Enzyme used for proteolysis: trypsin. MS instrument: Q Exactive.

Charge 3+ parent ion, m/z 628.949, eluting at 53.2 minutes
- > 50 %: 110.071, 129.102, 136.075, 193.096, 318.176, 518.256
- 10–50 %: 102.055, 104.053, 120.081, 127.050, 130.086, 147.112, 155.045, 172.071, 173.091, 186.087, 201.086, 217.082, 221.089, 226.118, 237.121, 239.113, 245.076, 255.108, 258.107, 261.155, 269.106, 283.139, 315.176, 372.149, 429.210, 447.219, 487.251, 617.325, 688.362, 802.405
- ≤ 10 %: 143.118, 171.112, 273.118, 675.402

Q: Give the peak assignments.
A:
- 147.11: y1+ +K
- 261.16: y2+ +N
- 318.18: y3+ +G
- 447.22: y4+ +E
- 518.26: y5+ +A
- 617.33: y6+ +V
- 688.36: y7+ +A
- 802.41: y8+ +N
- 172.07: b2+ +GN
- 273.12: b3+ +T
- 129.10: y1-H2O+
- 130.09: y1-NH3+
- 429.21: y4-H2O+
- 155.05: b2-NH3+
- 255.11: b3-H2O+
- 143.12: int(AV-CO)
- 171.11: int(AV)
- 173.09: int(AE-CO)
- 186.09: int(NA)
- 201.09: int(AE)
- 239.11: int(HT)
- 258.11: int(AEG)
- 269.11: int(MH)
- 372.15: int(AEGN)
- 102.06: immonium E
- 104.05: immonium M
- 110.07: immonium H
- 120.08: immonium F
- 136.08: immonium Y

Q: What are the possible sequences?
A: GNTYMHTFMNAVAEGNK
Est. probability: 99%

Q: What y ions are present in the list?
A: y1, y2, y3, y4, y5, y6, y7 and y8.

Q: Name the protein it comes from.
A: Carbamoyltransferase YgeW (HMPREF9195_00459, A0AA87TH88, Treponema medium), residues 131 to 147.

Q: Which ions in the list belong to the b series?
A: b2 and b3.